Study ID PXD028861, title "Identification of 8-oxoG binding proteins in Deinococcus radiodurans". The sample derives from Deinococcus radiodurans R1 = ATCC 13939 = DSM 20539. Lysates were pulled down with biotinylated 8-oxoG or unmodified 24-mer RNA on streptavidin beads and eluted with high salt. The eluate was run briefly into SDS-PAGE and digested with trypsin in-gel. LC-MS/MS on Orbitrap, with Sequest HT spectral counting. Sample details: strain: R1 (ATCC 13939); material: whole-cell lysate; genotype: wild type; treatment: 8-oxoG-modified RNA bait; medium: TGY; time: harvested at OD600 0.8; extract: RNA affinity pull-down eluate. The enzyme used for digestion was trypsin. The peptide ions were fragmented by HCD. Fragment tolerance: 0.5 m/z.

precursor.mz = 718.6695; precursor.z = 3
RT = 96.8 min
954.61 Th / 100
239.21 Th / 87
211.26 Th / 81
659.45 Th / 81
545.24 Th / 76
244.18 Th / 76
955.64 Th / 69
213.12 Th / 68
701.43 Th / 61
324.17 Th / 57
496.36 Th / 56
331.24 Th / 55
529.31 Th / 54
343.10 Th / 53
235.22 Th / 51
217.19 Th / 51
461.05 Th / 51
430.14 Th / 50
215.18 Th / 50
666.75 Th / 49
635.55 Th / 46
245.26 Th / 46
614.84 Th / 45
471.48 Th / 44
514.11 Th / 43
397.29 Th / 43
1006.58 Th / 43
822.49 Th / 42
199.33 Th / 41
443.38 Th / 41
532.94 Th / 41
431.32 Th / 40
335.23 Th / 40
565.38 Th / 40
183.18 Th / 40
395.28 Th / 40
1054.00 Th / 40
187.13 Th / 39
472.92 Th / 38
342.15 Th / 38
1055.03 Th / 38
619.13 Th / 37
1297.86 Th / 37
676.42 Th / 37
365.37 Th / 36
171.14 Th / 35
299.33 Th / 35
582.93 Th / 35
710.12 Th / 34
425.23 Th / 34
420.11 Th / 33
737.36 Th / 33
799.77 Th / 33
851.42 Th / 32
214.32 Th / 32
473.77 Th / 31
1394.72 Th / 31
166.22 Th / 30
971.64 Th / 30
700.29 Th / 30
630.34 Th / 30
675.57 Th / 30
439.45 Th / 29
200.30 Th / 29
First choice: GDPLLYTPDEVDYMDVSPK (almost certain)
Formula: C96H144N20O34S
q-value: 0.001
Organism: Deinococcus radiodurans
What each peak is:
954.61 Th / 100 [y8]
239.21 Th / 87 [unassigned]
211.26 Th / 81 [unassigned]
659.45 Th / 81 [b6]
545.24 Th / 76 [y5]
244.18 Th / 76 [y2]
955.64 Th / 69 [y8 iso1]
213.12 Th / 68 [unassigned]
701.43 Th / 61 [unassigned]
324.17 Th / 57 [unassigned]
496.36 Th / 56 [b5]
331.24 Th / 55 [y3]
529.31 Th / 54 [unassigned]
343.10 Th / 53 [unassigned]
235.22 Th / 51 [unassigned]
217.19 Th / 51 [unassigned]
461.05 Th / 51 [unassigned]
430.14 Th / 50 [y4]
215.18 Th / 50 [unassigned]
666.75 Th / 49 [unassigned]
635.55 Th / 46 [unassigned]
245.26 Th / 46 [unassigned]
614.84 Th / 45 [unassigned]
471.48 Th / 44 [unassigned]
514.11 Th / 43 [unassigned]
397.29 Th / 43 [unassigned]
1006.58 Th / 43 [unassigned]
822.49 Th / 42 [unassigned]
199.33 Th / 41 [unassigned]
443.38 Th / 41 [unassigned]
532.94 Th / 41 [unassigned]
431.32 Th / 40 [unassigned]
335.23 Th / 40 [unassigned]
565.38 Th / 40 [unassigned]
183.18 Th / 40 [unassigned]
395.28 Th / 40 [unassigned]
1054.00 Th / 40 [unassigned]
187.13 Th / 39 [unassigned]
472.92 Th / 38 [unassigned]
342.15 Th / 38 [unassigned]
1055.03 Th / 38 [unassigned]
619.13 Th / 37 [unassigned]
1297.86 Th / 37 [unassigned]
676.42 Th / 37 [y6]
365.37 Th / 36 [unassigned]
171.14 Th / 35 [unassigned]
299.33 Th / 35 [unassigned]
582.93 Th / 35 [unassigned]
710.12 Th / 34 [unassigned]
425.23 Th / 34 [unassigned]
420.11 Th / 33 [unassigned]
737.36 Th / 33 [unassigned]
799.77 Th / 33 [unassigned]
851.42 Th / 32 [unassigned]
214.32 Th / 32 [unassigned]
473.77 Th / 31 [unassigned]
1394.72 Th / 31 [y12]
166.22 Th / 30 [unassigned]
971.64 Th / 30 [unassigned]
700.29 Th / 30 [unassigned]
630.34 Th / 30 [unassigned]
675.57 Th / 30 [unassigned]
439.45 Th / 29 [unassigned]
200.30 Th / 29 [unassigned]